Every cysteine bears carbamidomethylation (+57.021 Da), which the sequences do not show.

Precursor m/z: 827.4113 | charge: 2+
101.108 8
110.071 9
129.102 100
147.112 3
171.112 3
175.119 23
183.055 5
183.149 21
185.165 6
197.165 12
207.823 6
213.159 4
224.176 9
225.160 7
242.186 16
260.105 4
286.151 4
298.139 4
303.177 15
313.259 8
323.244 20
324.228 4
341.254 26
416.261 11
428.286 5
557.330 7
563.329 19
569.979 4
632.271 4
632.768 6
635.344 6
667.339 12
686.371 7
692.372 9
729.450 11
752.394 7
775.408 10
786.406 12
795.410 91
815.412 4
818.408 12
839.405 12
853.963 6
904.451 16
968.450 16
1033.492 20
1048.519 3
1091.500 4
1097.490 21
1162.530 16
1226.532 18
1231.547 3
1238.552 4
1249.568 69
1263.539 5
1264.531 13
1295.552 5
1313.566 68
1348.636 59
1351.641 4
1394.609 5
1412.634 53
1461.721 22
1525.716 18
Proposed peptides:
1) KLVSQ[Deamidated]EEM[Oxidation]EFIQR	very high, 99%
Modified residues: deamidation on Q5 and oxidation on M8; Species: Homo sapiens; Order taken from the database: none
Identified fragments:
ion	m/z
a1	101.108
y1	175.119
LV-28 internal	185.165
LV internal	213.159
b2-18	224.176
b2-17	225.160
b2	242.186
y2-17	286.151
y2	303.177
a3	313.259
b3-18	323.244
b3-17	324.228
b3	341.254
y3	416.261
b4	428.286
b5	557.330
y4	563.329
b6	686.371
y5	692.372
y6-64	775.408
p-64(2+)	795.410
b7	815.412
p-18(2+)	818.408
y6	839.405
y7-64	904.451
y7	968.450
y8-64	1033.492
b9	1091.500
y8	1097.490
y9-64	1162.530
y9	1226.532
b10	1238.552
y10-64	1249.568
y10-18	1295.552
y10	1313.566
y11-64	1348.636
b11	1351.641
y11	1412.634
y12-64	1461.721
y12	1525.716

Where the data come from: organism=Homo sapiens. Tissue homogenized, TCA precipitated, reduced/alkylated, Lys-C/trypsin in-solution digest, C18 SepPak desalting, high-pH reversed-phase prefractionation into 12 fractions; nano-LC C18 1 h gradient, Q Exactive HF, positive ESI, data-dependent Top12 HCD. Sample conditions: material: right atrium biopsy; clinical group: mitral valve regurgitation; fraction: 1. Digest: trypsin. Precursors were fragmented using HCD.